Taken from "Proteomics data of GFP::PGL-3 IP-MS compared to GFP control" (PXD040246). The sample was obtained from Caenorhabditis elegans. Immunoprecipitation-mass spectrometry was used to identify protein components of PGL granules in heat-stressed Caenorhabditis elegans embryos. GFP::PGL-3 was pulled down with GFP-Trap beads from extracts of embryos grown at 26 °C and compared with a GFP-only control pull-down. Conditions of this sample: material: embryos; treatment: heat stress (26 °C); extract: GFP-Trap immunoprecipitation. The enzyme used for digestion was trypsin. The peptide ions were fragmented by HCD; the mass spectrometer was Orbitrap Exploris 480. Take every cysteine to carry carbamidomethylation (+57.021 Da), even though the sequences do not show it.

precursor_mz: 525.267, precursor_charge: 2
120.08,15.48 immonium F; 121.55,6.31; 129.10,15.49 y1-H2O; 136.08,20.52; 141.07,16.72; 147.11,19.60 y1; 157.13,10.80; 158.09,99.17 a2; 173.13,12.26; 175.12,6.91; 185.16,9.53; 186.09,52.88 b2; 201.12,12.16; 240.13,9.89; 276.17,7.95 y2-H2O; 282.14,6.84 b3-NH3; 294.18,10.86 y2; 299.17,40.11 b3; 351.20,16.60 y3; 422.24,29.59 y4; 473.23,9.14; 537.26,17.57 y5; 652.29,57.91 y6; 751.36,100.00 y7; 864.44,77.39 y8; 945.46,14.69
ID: NALVDDAGFK
ID confidence: very high, 99%
Formula: C46H72N12O16
Bonds covered: 8 of 9
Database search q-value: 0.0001
From protein: BAG family molecular chaperone regulator 1 (bag-1, O44739)
Protein positions: 83-92
Observed mass: 1048.519 Da